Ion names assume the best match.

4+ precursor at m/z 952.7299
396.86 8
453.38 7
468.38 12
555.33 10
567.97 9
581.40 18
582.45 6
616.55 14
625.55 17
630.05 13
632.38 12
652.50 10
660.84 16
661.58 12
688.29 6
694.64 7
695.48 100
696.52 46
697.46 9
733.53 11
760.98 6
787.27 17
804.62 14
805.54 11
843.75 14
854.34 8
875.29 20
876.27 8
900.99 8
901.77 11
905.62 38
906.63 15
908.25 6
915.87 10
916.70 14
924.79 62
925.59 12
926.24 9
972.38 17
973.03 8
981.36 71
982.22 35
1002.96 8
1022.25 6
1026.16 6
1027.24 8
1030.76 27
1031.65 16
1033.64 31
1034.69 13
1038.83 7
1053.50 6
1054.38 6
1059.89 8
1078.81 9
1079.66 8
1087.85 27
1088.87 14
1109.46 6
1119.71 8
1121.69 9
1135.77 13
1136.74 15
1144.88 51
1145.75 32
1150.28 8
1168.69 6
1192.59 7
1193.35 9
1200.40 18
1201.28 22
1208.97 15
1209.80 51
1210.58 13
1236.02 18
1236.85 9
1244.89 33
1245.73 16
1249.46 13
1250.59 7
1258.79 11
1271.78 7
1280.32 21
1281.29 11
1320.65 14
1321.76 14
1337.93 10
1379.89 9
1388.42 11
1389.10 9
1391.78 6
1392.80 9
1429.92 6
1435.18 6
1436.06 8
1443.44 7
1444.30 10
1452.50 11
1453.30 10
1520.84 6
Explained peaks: 468.38 b1 | 581.40 b2 | 582.45 b2+i | 630.05 y12^2 | 632.38 y6 | 695.48 b3 | 696.52 b3+i | 733.53 y7 | 804.62 y8 | 843.75 y16^2 | 900.99 y17^2 | 905.62 b5 | 906.63 b5+i | 924.79 b14^2 | 981.36 y18^2 | 1030.76 y19^2 | 1033.64 b6 | 1034.69 b6+i | 1038.83 y29^3 | 1087.85 y20^2 | 1121.69 y11 | 1144.88 y21^2 | 1244.89 y23^2 | 1258.79 y12 | 1280.32 y24^2 | 1320.65 b9 | 1321.76 b9+i | 1337.93 y25^2 | 1388.42 y26^2 | 1391.78 b10 | 1443.44 y27-H2O^2 | 1452.50 y27^2 | 1520.84 b11
Possible peptides:
  [+304.2054]-YLNPLQTDAAENNVC[+57.0215]DINTVHGLFATGTIEGR, probability 99%
Mods: an iTRAQ 8-plex tag on the N-terminus and carbamidomethylation on C15
Precursor error: +1.7 ppm
Intensity explained: 49%
Neutral mass: 3806.890 Da

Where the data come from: Taxon: Rattus rattus. Recorded for this sample: material: INS-1E insulinoma cells; strain: INS-1E. For digestion, trypsin was used. Run on LTQ Orbitrap Velos, fragmented with CID. Fragments were measured at unit resolution, so match them within 0.5 m/z.